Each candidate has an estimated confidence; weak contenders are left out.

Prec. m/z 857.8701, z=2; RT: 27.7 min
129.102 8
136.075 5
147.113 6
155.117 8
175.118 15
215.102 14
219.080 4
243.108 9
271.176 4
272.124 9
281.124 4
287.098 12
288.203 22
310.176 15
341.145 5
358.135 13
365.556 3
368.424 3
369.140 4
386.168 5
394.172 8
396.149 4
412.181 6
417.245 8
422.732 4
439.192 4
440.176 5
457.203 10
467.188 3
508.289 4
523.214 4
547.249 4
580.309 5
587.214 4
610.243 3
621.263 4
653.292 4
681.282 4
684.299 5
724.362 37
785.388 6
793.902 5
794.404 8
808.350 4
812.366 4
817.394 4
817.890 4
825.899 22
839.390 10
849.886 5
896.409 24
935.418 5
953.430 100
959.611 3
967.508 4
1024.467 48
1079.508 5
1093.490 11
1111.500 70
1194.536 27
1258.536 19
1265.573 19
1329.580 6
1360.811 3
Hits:
1. VDGNAM[+15.9949]SAGGDGSYEIR - 99%
Mods: oxidation on M6; Chemical formula: C68H107N21O29S; Error: -0.5 ppm; Observed mass: 1713.726 Da
Identified fragments: {"Y immonium": 136.075, "y1": 175.118, "b2": 215.102, "internal AM[+15.9949]": 219.080, "internal GNA": 243.108, "y2-NH3": 271.176, "b3": 272.124, "internal DGN": 287.098, "y2": 288.203, "internal DGNA": 358.135, "b4-NH3": 369.140, "b4": 386.168, "y3": 417.245, "b5-H2O": 439.192, "b5-NH3": 440.176, "b5": 457.203, "y11-H2O 2+": 547.249, "y4": 580.309, "b6-NH3": 587.214, "y12-NH3 2+": 621.263, "y6": 724.362, "y7": 839.390, "y8": 896.409, "y9-H2O": 935.418, "y9": 953.430, "y10": 1024.467, "y11-H2O": 1093.490, "y11": 1111.500, "y12-CH4SO": 1194.536, "y12": 1258.536, "y13-CH4SO": 1265.573, "y13": 1329.580}

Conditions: Sample origin: Prevotella intermedia ATCC 25611 = DSM 20706. Recorded for this sample: strain: ATCC 25611. The peptides result from digestion with trypsin. What were the spectra measured on? Orbitrap Fusion Lumos.